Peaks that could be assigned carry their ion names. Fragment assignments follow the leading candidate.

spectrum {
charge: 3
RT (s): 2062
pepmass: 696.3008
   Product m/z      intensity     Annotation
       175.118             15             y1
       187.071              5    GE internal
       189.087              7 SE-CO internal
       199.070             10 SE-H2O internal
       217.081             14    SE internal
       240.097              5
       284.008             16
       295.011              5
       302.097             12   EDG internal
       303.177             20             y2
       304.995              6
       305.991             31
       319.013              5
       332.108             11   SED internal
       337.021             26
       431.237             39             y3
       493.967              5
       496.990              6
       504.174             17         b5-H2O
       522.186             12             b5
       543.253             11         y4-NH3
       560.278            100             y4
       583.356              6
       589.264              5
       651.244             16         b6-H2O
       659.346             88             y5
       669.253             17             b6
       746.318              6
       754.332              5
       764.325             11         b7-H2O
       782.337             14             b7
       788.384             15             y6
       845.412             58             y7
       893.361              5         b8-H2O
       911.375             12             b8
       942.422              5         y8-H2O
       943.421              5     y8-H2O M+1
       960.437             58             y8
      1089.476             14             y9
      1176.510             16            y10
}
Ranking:
#1 ASM(ox)SEFLESEDGEVEQQR, confident, 99%
Mods: oxidation on M3
Formula: C84H131N23O37S
Observed mass: 2085.881 Da
Residues whose order the peaks leave open: A1-E5

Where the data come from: The sample originates from Homo sapiens. Enzymatic digestion was performed using trypsin. MS2 fragmentation method: HCD.